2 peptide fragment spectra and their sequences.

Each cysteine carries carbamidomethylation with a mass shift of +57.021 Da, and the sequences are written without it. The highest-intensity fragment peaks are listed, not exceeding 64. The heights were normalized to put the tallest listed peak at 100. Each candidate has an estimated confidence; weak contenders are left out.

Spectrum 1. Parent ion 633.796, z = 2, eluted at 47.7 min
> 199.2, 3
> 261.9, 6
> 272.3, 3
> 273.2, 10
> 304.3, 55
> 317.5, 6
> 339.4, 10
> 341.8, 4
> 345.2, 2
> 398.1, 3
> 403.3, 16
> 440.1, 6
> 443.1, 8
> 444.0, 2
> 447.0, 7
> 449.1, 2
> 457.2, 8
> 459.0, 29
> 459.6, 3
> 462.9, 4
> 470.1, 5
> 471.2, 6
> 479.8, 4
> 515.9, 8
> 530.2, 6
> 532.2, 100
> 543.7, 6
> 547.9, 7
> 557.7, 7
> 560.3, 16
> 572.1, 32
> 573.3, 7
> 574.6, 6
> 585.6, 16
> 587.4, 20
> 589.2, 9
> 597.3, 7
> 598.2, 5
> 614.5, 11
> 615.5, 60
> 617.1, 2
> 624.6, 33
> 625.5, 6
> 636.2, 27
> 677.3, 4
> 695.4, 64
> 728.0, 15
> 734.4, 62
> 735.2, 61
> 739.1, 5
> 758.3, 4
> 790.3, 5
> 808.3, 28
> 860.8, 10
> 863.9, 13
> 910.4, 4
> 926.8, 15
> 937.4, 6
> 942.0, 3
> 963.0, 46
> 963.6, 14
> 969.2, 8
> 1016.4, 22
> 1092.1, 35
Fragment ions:
  304.3 y2
  403.3 y3
  532.2 y4
  695.4 y5
  808.3 y6
  937.4 y7
  459.0 b4
  572.1 b5
  1092.1 b9
  677.3 y5-H2O
  790.3 y6-H2O
  624.6 p-H2O(2+)
  573.3 b5+i
Leading candidate: [Acetyl]-ASEELYEVER, probability 95%
Observed mass: 1265.577 Da

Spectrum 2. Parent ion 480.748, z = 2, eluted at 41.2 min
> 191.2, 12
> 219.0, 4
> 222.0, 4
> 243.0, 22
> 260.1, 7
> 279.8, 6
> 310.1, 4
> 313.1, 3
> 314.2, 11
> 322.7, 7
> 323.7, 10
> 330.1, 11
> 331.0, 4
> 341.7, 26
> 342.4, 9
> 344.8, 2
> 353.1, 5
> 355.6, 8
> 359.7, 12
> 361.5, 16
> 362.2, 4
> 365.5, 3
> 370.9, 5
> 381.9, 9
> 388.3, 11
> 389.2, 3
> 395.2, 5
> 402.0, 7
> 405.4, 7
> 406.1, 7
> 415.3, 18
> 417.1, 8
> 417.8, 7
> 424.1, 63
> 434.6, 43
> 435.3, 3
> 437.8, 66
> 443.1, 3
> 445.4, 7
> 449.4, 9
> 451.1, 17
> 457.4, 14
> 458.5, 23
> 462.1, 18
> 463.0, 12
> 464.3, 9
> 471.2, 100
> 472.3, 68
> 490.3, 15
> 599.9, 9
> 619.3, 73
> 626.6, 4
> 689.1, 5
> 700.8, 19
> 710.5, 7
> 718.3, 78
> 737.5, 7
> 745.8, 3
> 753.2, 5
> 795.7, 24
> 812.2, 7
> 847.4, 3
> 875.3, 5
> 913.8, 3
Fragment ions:
  260.1 y2
  490.3 y4
  619.3 y5
  310.1 y5(2+)
  718.3 y6
  359.7 y6(2+)
  847.4 y7
  424.1 y7(2+)
  243.0 b2
  471.2 b4
  314.2 a3
  443.1 a4
Leading candidate: [Acetyl]-AEVEETLK, probability 85%
Observed mass: 959.481 Da

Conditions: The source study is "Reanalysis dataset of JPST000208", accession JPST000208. Organism of origin: Homo sapiens. The digesting enzyme was trypsin. The instrument in this experiment was LTQ Orbitrap Velos. Fragments were measured at unit resolution, so match them within 0.5 m/z.